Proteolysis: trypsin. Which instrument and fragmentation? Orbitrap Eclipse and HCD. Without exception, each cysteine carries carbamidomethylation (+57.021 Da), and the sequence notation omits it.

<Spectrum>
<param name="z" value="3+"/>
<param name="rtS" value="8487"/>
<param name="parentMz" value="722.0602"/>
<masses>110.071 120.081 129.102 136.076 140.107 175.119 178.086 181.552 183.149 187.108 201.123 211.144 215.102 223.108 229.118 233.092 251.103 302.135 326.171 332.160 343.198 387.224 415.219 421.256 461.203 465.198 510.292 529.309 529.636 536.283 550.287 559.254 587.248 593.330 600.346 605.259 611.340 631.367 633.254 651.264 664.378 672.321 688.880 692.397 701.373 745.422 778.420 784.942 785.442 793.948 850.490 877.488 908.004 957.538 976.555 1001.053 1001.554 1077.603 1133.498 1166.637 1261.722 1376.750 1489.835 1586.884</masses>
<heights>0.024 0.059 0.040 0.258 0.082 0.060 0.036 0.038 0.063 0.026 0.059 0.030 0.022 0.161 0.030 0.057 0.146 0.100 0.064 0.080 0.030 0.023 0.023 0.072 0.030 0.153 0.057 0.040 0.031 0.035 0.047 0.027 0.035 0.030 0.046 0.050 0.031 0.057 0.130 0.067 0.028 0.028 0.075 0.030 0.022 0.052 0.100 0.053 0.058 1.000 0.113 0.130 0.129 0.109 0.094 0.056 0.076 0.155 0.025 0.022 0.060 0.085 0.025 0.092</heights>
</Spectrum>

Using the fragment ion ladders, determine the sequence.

The precursor m/z of 722.0602 at charge 3+ translates to a neutral mass of 2163.159 Da.

The y ions, taken from the C-terminus, build up from water plus a proton (19.018):
y1 175.119: +156.101 = R
y3 421.256: +246.137 = a mass that would fit F + V
y4 536.283: +115.027 = D
y5 664.378: +128.095 = K
y6 778.420: +114.042 = N
y7 877.488: +99.068 = V
y8 976.555: +99.067 = V
y9 1077.603: +101.048 = T
y ion 1261.722: +184.119 = a mass that would fit A + L/I
y ion 1376.750: +115.028 = D
y ion 1489.835: +113.085 = L/I
y ion 1586.884: +97.049 = P
Subtracting the last y ion from MH+: 577.28 = a stretch of undetermined residues

Series: b; read from: N-terminus; start: a proton (1.007):
b2 251.103: +250.096 = a mass that would fit S + Y
b4 465.198: +214.095 = a mass that would fit D + V

The complement of y 1586.884 lies 113.09 from b 465.198: L/I

These singly charged ions give only part of the sequence: [250.096 Da][214.095 Da]LPLD[184.119 Da]TVVNKD[246.137 Da]R. Mass does not tell L from I, so L stands for either.

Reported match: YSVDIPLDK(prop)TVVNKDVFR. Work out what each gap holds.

The gap of 250.096 is YS, calculated 250.095.
The gap of 214.095 is VD, calculated 214.095.
The gap of 184.119 is K(prop), calculated 184.121.
The gap of 246.137 is VF, calculated 246.137.
Its calculated mass is 2163.158 Da, and the precursor gives 2163.159.

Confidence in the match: high
Matched peaks: y_1+ (175.119), y_3+ (421.256), y_4+ (536.283), y_5+ (664.378), y_6+ (778.420), y_7+ (877.488), y_8+ (976.555), y_9+ (1077.603), y_10+ (1261.722), y_10++ (631.367), y_11+ (1376.750), y_11++ (688.880), y_12+ (1489.835), y_12++ (745.422), y_13+ (1586.884), y_13++ (793.948), y_14++ (850.490), y_15++ (908.004), y_16++ (957.538), y_17++ (1001.053), b_2+ (251.103), b_4+ (465.198), y_13-H2O++ (784.942), y_13-NH3++ (785.442), b_2-H2O+ (233.092), b_3-H2O+ (332.160), a_2+ (223.108), int. IP-CO (183.149), int. SV (187.108), int. TV (201.123), int. IP (211.144), int. VD (215.102), int. DI (229.118), int. SVD (302.135), int. DIP (326.171), int. KDV (343.198), int. SVDI (415.219), int. PLDK(prop) (510.292), int. PLDK(prop)T (611.340), imm F (120.081), imm Y (136.076), y_17++ 13C (1001.554)